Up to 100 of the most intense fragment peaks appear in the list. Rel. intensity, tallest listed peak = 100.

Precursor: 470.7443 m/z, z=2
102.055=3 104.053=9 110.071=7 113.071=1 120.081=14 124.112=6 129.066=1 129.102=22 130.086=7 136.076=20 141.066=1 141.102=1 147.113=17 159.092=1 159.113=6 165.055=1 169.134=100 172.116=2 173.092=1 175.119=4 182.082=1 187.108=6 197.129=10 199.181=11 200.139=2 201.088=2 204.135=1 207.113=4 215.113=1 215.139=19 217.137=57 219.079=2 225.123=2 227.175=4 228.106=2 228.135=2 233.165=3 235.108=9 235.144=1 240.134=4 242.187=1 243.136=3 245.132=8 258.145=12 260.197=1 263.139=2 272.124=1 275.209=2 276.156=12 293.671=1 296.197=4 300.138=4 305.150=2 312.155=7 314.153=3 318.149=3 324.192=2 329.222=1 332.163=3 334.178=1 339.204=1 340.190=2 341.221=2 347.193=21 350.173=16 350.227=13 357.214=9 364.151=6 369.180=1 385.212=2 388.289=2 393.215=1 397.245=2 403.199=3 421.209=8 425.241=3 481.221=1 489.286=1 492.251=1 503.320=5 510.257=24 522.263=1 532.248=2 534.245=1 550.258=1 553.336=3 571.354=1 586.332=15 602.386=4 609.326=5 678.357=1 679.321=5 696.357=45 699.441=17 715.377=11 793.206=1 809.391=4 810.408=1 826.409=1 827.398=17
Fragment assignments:
147.11  y1 +K
276.16  y2 +E
347.19  y3 +A
510.26  y4 +Y
609.33  y5 +V
696.36  y6 +S
827.40  y7 +M
245.13  b2 +LM
332.16  b3 +S
129.10  y1-H2O
130.09  y1-NH3
258.15  y2-H2O
492.25  y4-H2O
809.39  y7-H2O
314.15  b3-H2O
217.14  a2
300.14  MSV-H2O internal
318.15  MSV internal
334.18  VYA internal
350.17  SVY internal
364.15  YAE internal
421.21  SVYA internal
102.06  E immonium
104.05  M immonium
136.08  Y immonium
First choice: LMSVYAEK
Confidence: 99%
Other candidates: none in contention
Mods: none; Explained intensity: 46%; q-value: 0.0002; Neutral mass: 939.474 Da

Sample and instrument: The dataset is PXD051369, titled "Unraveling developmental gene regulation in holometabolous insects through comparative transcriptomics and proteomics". Sample organism: Bombyx mori. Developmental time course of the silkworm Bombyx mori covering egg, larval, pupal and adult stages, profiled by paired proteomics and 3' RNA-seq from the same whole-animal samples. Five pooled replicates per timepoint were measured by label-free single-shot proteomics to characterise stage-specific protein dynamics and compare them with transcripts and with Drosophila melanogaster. Conditions of this sample: material: whole animal; time: egg, freshly laid (white); stage: egg. The enzyme used for digestion was trypsin. Spectra were recorded on Orbitrap Exploris 480 using HCD fragmentation.